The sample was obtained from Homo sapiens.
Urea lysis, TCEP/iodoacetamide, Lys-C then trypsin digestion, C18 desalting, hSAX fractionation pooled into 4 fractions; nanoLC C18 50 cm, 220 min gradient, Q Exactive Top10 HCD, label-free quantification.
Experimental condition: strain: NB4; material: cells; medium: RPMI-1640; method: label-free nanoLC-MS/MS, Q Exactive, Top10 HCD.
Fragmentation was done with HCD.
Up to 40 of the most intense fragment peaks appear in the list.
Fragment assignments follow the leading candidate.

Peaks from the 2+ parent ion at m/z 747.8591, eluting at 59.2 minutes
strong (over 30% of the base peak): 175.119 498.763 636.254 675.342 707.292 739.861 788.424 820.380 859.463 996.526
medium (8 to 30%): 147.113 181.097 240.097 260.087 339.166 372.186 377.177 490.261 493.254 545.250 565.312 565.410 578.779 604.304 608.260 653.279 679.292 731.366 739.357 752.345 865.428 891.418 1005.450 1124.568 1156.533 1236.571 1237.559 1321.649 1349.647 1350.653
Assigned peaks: [(175.119, "y1"), (377.177, "y3"), (490.261, "y4"), (604.304, "y5"), (675.342, "y6"), (788.424, "y7"), (859.463, "y8"), (996.526, "y9"), (498.763, "y9(2+)"), (578.779, "y10(2+)"), (240.097, "b2"), (339.166, "b3"), (636.254, "b5"), (707.292, "b6"), (820.380, "b7"), (891.418, "b8"), (1005.450, "b9"), (608.260, "a5"), (679.292, "a6")]
Call: [Gln->pyro-Glu]-QQVC[Carbamidomethyl]HAIANISDR (99%)
Modified residues: cyclisation to pyroglutamate on the N-terminus and carbamidomethylation on C4
Theoretical neutral mass: 1493.7045 Da
Protein match: Condensin complex subunit 1 (NCAPD2, Q15021)
Residues: 813-825